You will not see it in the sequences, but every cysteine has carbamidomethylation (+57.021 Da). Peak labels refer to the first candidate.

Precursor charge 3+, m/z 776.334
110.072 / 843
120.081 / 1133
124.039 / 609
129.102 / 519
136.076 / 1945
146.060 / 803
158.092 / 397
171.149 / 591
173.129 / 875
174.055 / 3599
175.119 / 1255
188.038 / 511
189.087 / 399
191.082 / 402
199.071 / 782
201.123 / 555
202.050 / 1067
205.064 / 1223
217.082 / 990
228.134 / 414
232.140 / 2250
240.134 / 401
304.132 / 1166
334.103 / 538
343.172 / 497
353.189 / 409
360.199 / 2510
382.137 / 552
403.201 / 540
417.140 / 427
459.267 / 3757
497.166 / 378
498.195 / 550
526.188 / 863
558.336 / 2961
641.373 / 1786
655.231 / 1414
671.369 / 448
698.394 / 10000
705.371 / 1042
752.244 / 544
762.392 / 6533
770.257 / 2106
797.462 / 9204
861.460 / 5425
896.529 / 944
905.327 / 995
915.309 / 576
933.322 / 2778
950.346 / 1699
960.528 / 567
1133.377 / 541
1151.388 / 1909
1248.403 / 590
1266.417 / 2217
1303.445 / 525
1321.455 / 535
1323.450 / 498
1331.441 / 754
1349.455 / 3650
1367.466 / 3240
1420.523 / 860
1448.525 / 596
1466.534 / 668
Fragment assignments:
698.394: y7-CH4SO
797.462: y8-CH4SO
762.392: y7
861.460: y8
459.267: y4
1349.455: b11-H2O
1367.466: b11
558.336: y5
933.322: b8
360.199: y3
232.140: y2
1266.417: b10
770.257: b7
136.076: imm Y
1151.388: b9
641.373: y6-CH4SO
655.231: b6
175.119: y1
205.064: internal-GM[+15.9949]
304.132: internal-VGM[+15.9949]
705.371: y6
905.327: a8
217.082: internal-SE
896.529: y9-CH4SO
173.129: internal-TV-CO
526.188: b5
110.072: imm H
199.071: internal-SE-H2O
1466.534: b12
1448.525: b12-H2O
1248.403: b10-H2O
915.309: b8-H2O
960.528: y9
201.123: internal-TV
382.137: internal-YW[+31.9898]
498.195: a5
752.244: b7-H2O
1133.377: b9-H2O
403.201: internal-VVGM[+15.9949]
334.103: internal-W[+31.9898]D
343.172: y3-NH3
228.134: internal-VQ
353.189: y6 2+
189.087: internal-SE-CO
158.092: y1-NH3
497.166: internal-DYW[+31.9898]
Likeliest peptide: GSEDHEDYW[+31.9898]DTVVGM[+15.9949]VVQGR (confidence 90%)
Elemental formula: C97H143N27O38S
Calculated mass: 2325.9808 Da
Residues whose order the peaks leave open: G1-H5

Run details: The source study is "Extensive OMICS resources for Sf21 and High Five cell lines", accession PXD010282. The study covers Spodoptera frugiperda and Trichoplusia ni. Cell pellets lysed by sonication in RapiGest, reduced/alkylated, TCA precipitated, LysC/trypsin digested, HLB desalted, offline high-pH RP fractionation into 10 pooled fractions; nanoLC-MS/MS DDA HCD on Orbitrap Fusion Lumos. Protease used: trypsin. Where isotope peaks gave a fragment's charge, it was converted to its singly charged m/z.